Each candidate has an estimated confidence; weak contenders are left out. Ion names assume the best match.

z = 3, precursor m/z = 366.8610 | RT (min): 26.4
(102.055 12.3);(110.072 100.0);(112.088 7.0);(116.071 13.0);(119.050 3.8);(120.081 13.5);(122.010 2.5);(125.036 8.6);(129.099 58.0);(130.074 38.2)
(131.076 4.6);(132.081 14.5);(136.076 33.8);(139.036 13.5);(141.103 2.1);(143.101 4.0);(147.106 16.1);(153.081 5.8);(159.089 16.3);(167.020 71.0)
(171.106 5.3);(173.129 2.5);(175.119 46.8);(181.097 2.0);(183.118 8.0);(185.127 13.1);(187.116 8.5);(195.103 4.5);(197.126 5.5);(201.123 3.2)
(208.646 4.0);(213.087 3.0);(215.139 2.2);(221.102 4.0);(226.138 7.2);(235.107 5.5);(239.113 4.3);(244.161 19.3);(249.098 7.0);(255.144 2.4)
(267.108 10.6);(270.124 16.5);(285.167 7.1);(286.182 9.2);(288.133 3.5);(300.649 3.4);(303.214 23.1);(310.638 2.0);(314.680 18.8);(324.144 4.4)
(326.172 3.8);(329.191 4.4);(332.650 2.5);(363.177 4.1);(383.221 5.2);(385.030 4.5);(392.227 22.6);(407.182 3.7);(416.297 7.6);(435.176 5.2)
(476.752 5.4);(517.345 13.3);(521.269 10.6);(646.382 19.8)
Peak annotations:
102.06: a1
110.07: H immonium
112.09: R-NH3 immonium
159.09: W immonium
175.12: y1
288.13: a2
303.21: y2
383.22: y6-H2O^2+
392.23: y6^2+
416.30: y3
435.18: b3-H2O
476.75: y7-NH3^2+
517.35: y4
646.38: y5
First choice: EWHETLKR (prob. 99%)
Mods: none | Calculated mass: 1097.5618 Da | Precursor error: -0.6 ppm | Intensity explained: 36% | Cleavages seen: 6 of 7 | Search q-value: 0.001

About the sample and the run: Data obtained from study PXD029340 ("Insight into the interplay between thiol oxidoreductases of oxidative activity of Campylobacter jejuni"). The biological material was derived from Campylobacter jejuni subsp. jejuni 81116. Cleaved with trypsin. Data acquired on Q Exactive.